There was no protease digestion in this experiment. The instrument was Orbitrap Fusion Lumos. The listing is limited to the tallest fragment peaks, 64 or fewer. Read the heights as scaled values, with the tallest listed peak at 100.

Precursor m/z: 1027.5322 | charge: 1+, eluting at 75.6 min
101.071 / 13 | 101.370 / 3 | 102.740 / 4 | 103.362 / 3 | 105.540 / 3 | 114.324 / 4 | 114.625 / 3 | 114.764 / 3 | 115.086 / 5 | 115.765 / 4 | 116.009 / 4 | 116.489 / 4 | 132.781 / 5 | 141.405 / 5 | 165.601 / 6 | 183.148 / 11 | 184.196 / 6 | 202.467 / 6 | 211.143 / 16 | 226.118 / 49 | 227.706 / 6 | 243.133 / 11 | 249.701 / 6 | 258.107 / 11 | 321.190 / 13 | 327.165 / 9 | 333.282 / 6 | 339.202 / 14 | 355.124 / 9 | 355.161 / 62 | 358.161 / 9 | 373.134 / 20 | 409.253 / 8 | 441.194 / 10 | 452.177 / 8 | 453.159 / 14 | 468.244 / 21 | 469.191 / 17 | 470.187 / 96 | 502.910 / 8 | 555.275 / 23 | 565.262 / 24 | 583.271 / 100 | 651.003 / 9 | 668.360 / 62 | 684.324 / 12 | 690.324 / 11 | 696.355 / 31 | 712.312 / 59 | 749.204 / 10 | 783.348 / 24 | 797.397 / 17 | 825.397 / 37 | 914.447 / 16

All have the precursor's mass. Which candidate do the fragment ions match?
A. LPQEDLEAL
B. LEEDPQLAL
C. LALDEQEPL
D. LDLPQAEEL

Which one? A, LPQEDLEAL. A count of matched b and y ions gives 7 for A, 4 for B, 1 for C and 1 for D.

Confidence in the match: 0.99
Fragment annotation: 583.271 -> b5, 470.187 -> int PQED, 355.161 -> int PQE, 668.360 -> a6, 712.312 -> int PQEDLE, 825.397 -> b7, 696.355 -> b6, 565.262 -> b5-H2O, 555.275 -> a5, 468.244 -> b4, 373.134 -> int QED, 797.397 -> a7, 211.143 -> b2, 914.447 -> y8, 339.202 -> b3, 101.071 -> imm Q, 183.148 -> a2, 358.161 -> int EDL, 355.124 -> int QED-H2O